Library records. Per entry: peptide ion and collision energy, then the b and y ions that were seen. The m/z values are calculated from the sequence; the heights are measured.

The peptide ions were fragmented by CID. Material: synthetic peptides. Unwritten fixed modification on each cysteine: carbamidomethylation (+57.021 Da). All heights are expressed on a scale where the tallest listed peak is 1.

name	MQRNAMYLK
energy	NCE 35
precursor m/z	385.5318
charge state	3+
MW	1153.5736
peak(895.48, 0.020) y7
peak(732.33, 0.020) b6
peak(625.34, 0.030) y5
peak(601.29, 0.070) b5
peak(554.30, 0.220) y4
peak(530.25, 0.070) b4
peak(512.27, 1.000) y8^2
peak(504.74, 0.200) b8^2
peak(448.20, 0.660) b7^2
peak(423.26, 0.400) y3
peak(416.21, 0.030) b3
peak(370.19, 0.540) y6^2
peak(366.67, 0.080) b6^2
peak(313.17, 0.040) y5^2
peak(301.15, 0.120) b5^2
peak(277.65, 0.040) y4^2
peak(265.63, 0.050) b4^2
peak(260.20, 0.080) y2
peak(212.13, 0.020) y3^2
peak(147.11, 0.050) y1

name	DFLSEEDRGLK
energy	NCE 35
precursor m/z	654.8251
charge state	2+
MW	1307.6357
peak(1162.54, 0.400) b10
peak(1049.45, 0.120) b9
peak(1046.55, 0.230) y9
peak(992.43, 0.090) b8
peak(933.46, 1.000) y8
peak(846.43, 0.330) y7
peak(836.33, 0.170) b7
peak(721.30, 0.110) b6
peak(717.39, 0.320) y6
peak(597.31, 0.850) y10^2
peak(592.26, 0.080) b5
peak(588.35, 0.390) y5
peak(581.77, 0.130) b10^2
peak(525.23, 0.170) b9^2
peak(523.78, 0.960) y9^2
peak(496.72, 0.040) b8^2
peak(473.32, 0.610) y4
peak(467.24, 0.320) y8^2
peak(463.22, 0.080) b4
peak(423.72, 0.050) y7^2
peak(376.19, 0.110) b3
peak(359.20, 0.040) y6^2
peak(317.22, 0.030) y3
peak(294.68, 0.010) y5^2
peak(263.10, 0.250) b2
peak(260.20, 0.030) y2

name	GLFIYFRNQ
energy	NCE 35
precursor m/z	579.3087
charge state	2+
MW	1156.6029
peak(897.50, 0.250) b7
peak(840.44, 0.375) y6
peak(741.40, 0.125) b6
peak(727.35, 1.000) y5
peak(594.33, 0.250) b5
peak(564.29, 0.625) y4
peak(550.80, 0.125) y8^2
peak(494.26, 0.375) y7^2
peak(431.27, 0.250) b4
peak(417.22, 0.250) y3
peak(318.18, 0.375) b3

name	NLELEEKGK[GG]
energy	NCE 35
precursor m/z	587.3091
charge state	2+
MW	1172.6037
peak(946.48, 0.500) y7
peak(913.46, 0.150) b8
peak(856.44, 0.100) b7
peak(817.44, 1.000) y6
peak(728.35, 0.160) b6
peak(704.36, 0.970) y5
peak(599.30, 0.070) b5
peak(575.31, 0.530) y4
peak(530.29, 0.650) y8^2
peak(473.75, 0.050) y7^2
peak(470.26, 0.370) b4
peak(446.27, 0.320) y3
peak(357.18, 0.780) b3
peak(318.18, 0.210) y2
peak(261.16, 0.120) y1
peak(228.13, 0.480) b2